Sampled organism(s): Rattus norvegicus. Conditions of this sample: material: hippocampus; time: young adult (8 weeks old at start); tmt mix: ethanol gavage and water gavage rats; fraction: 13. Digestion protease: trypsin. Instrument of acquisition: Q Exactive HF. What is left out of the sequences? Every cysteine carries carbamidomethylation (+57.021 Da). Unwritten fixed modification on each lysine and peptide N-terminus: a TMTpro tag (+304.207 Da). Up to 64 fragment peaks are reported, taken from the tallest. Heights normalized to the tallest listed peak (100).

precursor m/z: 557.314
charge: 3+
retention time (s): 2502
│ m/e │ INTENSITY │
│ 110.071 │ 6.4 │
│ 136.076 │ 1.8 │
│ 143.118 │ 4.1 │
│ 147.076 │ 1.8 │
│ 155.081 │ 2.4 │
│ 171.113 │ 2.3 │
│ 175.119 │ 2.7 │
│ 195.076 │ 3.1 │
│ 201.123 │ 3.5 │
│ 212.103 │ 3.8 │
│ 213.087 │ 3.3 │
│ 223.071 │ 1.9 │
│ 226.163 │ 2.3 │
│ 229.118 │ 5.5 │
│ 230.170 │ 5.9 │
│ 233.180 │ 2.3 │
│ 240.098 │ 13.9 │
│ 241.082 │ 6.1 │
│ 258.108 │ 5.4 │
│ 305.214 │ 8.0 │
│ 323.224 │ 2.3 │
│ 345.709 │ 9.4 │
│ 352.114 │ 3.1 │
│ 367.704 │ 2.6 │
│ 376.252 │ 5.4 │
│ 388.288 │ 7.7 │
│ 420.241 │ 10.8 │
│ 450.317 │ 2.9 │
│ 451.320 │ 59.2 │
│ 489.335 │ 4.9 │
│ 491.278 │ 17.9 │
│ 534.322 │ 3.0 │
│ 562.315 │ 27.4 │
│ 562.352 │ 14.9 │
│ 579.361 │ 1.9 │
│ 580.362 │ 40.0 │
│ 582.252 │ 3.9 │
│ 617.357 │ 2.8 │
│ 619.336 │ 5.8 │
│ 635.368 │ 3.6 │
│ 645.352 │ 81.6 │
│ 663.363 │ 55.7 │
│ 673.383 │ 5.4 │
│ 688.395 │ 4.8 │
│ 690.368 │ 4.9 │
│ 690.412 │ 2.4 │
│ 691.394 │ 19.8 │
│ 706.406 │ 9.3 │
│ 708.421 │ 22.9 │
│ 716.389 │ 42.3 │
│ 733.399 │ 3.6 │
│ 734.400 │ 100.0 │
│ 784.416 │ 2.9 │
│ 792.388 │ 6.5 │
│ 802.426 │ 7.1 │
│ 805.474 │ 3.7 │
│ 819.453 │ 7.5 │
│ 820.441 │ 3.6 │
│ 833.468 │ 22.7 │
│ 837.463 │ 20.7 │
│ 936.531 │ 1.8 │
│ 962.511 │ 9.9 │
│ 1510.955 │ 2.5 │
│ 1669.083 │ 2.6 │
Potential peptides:
#1 DAATAVEQEK (prob. 0.99)
PTMs: only the fixed ones | Chemical formula: C59[13C]14H122N14[15N]4O25 | Monoisotopic mass: 1668.9180 Da | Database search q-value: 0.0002 | Protein: BAG cochaperone 2 (Bag2, A0ABK0LSR0) | Location: 47-56
Assigned peaks: 734.400 b5, 645.352 b4-H2O, 451.320 y1, 663.363 b4, 716.389 b5-H2O, 580.362 y2, 562.315 b3, 708.421 y3, 833.468 b6, 837.463 y4, 691.394 y3-NH3, 491.278 b2, 562.352 y2-H2O, 240.098 int EQ-H2O, 420.241 b1, 962.511 b7, 345.709 y3-H2O++, 706.406 a5, 305.214 intact tag, 819.453 y4-H2O, 229.118 int VE, 258.108 int EQ, 143.118 int AV-CO, 805.474 a6, 820.441 y4-NH3, 635.368 a4, 201.123 int VE-CO, 534.322 a3, 690.412 y3-H2O, 171.113 int AV, 226.163 y1++, 936.531 y5